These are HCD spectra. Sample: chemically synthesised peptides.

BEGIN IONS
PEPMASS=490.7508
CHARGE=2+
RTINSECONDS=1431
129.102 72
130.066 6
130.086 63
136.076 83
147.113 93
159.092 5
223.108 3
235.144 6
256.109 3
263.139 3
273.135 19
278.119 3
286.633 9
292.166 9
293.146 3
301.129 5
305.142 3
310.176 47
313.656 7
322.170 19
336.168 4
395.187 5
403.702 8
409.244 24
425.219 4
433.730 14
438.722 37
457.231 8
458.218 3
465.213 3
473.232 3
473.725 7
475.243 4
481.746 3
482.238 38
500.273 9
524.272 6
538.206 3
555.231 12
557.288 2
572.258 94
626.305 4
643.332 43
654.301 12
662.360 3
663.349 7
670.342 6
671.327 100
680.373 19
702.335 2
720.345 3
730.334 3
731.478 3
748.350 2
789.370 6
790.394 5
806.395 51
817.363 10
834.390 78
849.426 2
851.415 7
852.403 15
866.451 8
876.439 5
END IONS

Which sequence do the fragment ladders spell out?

The precursor m/z of 490.7508 at charge 2+ translates to a neutral mass of 979.487 Da.

y series, C-terminal residue first, counted from water plus a proton (19.018):
y1 147.113: +128.095 = K
y2 310.176: +163.063 = Y
y3 409.244: +99.068 = V
y4 524.272: +115.028 = D
y5 680.373: +156.101 = R
y6 866.451: +186.078 = W
Whole peptide (MH+) minus the last y ion: 114.04 = N

b ions, from the N-terminus, starting at a proton (1.007):
b2 301.129: +300.122 = perhaps H + Y, or N + W (order unknown)
b3 457.231: +156.102 = R
b4 572.258: +115.027 = D
b5 671.327: +99.069 = V
b6 834.390: +163.063 = Y
Final b -> MH+ less water: 128.09 = K

The matching peptide is NWRDVYK; 979.488 Da is its calculated mass.

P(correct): 99%
Ion assignments:
y1-H2O	129.102
y1-NH3	130.086
imm Y	136.076
y1	147.113
imm W	159.092
int. VY-CO	235.144
int. VY	263.139
a2	273.135
b4-NH3++	278.119
b4++	286.633
y2-H2O	292.166
b2	301.129
y2	310.176
b5++	336.168
y3	409.244
y6-NH3++	425.219
y6++	433.730
b3	457.231
int. WRD	458.218
precursor-H2O++	481.746
precursor-NH3++	482.238
y4	524.272
b4-NH3	555.231
int. WRDV	557.288
b4	572.258
a5	643.332
b5-NH3	654.301
y5-H2O	662.360
y5-NH3	663.349
b5	671.327
y5	680.373
a6	806.395
b6-NH3	817.363
b6	834.390
y6-NH3	849.426
y6	866.451